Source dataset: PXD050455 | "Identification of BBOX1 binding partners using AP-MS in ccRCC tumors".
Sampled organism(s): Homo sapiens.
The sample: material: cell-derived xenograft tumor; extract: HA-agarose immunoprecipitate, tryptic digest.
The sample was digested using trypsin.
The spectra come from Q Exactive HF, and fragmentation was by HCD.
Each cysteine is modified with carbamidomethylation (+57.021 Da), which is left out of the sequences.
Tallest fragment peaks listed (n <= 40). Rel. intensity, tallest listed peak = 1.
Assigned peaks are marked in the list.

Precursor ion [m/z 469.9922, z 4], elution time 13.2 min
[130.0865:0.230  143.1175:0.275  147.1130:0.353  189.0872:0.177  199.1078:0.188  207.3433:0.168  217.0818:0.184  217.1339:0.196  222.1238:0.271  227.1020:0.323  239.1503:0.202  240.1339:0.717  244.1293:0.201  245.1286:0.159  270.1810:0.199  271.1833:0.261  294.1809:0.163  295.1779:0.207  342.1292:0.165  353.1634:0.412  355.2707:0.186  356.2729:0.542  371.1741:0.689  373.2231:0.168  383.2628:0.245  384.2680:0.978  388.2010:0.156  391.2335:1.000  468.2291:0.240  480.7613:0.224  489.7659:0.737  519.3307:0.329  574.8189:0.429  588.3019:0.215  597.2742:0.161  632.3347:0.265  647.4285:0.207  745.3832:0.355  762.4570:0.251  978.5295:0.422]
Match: unidentified
Precursor neutral mass: 1875.940 Da